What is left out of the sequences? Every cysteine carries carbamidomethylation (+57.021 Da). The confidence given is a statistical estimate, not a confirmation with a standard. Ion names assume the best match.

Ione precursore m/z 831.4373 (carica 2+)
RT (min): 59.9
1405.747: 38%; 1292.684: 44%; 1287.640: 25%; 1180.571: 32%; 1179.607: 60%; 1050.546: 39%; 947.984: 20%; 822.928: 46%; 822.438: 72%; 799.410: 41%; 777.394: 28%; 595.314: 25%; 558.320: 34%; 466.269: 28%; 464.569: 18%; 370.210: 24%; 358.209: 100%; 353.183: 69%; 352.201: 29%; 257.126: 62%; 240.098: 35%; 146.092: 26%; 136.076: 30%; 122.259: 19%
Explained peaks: [(136.076, "immonium Y"), (240.098, "b2-NH3"), (257.126, "b2"), (352.201, "b3-H2O"), (353.183, "b3-NH3"), (358.209, "y3"), (370.210, "b3"), (466.269, "b4-NH3"), (558.320, "y5"), (595.314, "b5-NH3"), (822.438, "parent-H2O²⁺"), (822.928, "parent-NH3²⁺"), (1050.546, "y9"), (1179.607, "y10"), (1287.640, "b11-NH3"), (1292.684, "y11"), (1405.747, "y12")]
ID: QQLIETVEYSLPNK - 90%
Elemental formula: C74H120N18O25
Cleavages seen: 6 of 13
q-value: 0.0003
Residues the ladder does not order: T6-Y9, S10-L11, P12-K14

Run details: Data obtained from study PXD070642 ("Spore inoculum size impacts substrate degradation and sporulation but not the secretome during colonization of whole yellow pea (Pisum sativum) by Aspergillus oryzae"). The study's record names Lathyrus oleraceus and Aspergillus oryzae RIB40. Conditions of this sample: material: aqueous extract of colonized pea; time: 7 days; medium: whole yellow pea (solid-state fermentation). Proteins were cut into peptides with trypsin. Data acquired on Orbitrap Exploris 480.